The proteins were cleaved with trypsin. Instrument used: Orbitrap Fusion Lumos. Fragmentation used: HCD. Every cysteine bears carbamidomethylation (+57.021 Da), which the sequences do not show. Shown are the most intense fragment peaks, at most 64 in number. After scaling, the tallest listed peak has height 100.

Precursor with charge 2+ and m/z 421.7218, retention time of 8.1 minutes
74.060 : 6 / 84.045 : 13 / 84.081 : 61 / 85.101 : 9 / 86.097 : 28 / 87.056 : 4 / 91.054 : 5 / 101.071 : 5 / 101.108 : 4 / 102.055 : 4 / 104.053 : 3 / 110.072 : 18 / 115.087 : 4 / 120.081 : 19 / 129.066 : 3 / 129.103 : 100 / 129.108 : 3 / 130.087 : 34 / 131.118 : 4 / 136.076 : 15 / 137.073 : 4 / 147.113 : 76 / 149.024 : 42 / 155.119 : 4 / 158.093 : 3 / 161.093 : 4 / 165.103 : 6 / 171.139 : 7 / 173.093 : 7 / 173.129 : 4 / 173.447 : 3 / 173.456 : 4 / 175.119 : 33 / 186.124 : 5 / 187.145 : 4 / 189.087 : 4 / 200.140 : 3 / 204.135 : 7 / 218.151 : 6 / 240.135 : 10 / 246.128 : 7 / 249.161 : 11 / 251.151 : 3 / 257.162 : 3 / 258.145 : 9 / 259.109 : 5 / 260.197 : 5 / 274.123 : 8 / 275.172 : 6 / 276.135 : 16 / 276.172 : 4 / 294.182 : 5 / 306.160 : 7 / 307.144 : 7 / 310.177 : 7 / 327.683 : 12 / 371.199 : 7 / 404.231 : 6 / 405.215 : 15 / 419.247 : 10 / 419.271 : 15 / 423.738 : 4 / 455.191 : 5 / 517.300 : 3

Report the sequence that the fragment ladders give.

Precursor record: m/z 421.7218 | charge 2+ | neutral mass 841.429 Da.

In the y series, reading runs from the C-terminus and begins at water plus a proton (19.018):
y1 147.113: +128.095 = K
y2 275.172: +128.059 = Q
y4 517.300: +242.128 = tentatively E + L/I, or K + N, order unknown
From the final y ion to the full peptide (MH+): 325.14 = unidentified residues

In the b series, reading runs from the N-terminus and begins at a proton (1.007):
b2 189.087: +188.080 = tentatively G + M, or S + T, order unknown
b4 455.191: +266.104 = tentatively E + H, order unknown
From the last b ion up to MH+ less water: 369.23 = unidentified residues

Joining the ladders at b 189.087 and y 517.300: 137.06 = H
Joining the ladders at b 455.191 and y 517.300: 129.05 = E
Joining the ladders at b 455.191 and y 275.172: 113.08 = L/I

Together the steps give {188.080}HELQK, with each open stretch written as its mass. L = Leu or Ile.

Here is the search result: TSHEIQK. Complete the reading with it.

TS accounts for the 188.080 gap (calc. 188.080).
The peptide's calculated mass is 841.429 Da.

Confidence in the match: high
Peak assignments: 74.060 a1, 84.045 imm. E-18, 84.081 imm. K-17, 86.097 imm. L/I, 101.071 imm. Q, 101.108 imm. K, 102.055 imm. E, 110.072 imm. H, 129.103 y1-18, 130.087 y1-17, 147.113 y1, 161.093 a2, 189.087 b2, 257.162 y2-18, 258.145 y2-17, 275.172 y2, 327.683 y5^2, 371.199 y6^2, 455.191 b4, 517.300 y4